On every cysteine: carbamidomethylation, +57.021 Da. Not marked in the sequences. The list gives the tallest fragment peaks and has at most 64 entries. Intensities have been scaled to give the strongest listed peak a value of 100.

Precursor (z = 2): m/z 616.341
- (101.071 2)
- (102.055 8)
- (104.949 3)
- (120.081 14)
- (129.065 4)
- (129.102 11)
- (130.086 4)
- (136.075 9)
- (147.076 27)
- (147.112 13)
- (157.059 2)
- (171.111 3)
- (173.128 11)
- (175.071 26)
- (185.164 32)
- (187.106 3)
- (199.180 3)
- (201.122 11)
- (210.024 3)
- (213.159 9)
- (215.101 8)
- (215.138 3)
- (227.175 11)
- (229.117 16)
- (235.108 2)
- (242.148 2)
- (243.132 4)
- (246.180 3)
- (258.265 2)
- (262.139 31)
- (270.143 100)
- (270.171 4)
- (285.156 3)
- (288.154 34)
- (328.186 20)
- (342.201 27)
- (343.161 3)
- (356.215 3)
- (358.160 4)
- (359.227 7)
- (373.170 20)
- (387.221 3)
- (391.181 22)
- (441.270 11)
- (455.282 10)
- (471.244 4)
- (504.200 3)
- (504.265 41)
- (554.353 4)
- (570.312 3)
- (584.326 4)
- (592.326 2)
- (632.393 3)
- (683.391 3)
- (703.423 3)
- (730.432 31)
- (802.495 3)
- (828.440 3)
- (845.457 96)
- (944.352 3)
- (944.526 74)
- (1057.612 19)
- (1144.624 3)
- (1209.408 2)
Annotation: 270.143 b3-H2O | 845.457 y7 | 944.526 y8 | 504.265 y4 | 288.154 b3 | 185.164 int LV-CO | 730.432 y6 | 262.139 y2 | 147.076 a2 | 342.201 int DLL | 175.071 b2 | 391.181 y3 | 373.170 y3-H2O | 328.186 int LVD | 1057.612 y9 | 229.117 int DL | 147.112 y1 | 201.122 int SL | 173.128 int SL-CO | 227.175 int LL | 441.270 int LVDL | 129.102 y1-H2O | 455.282 int DLLL | 213.159 int LV | 102.055 E immonium | 215.101 int VD | 359.227 a4 | 471.244 int LLED | 130.086 y1-NH3 | 243.132 int LE | 358.160 int LED | 387.221 b4 | 187.106 int VD-CO | 199.180 int LL-CO | 356.215 int LLE | 215.138 int LE-CO | 157.059 b2-H2O
Shortlist:
* SSLVDLLLEDK [0.99]
Calculated monoisotopic mass: 1230.6707 Da
Intensity explained: 89%
Bonds covered: 8 of 10
Source protein: Eukaryotic translation initiation factor 3 subunit E (eif3E, Q54CC5)
Position in protein: 270-280
Organism: Dictyostelium discoideum
Precursor neutral mass: 1230.667 Da
Stretches of unproven order: none

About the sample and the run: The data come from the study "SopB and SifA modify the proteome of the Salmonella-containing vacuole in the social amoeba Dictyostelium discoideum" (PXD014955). The study's record names Dictyostelium discoideum and Salmonella enterica subsp. enterica serovar Typhimurium str. 14028S. Experimental condition: fraction: gel slice 5. The peptides result from digestion with trypsin. Instrument: Q Exactive; fragmentation: HCD.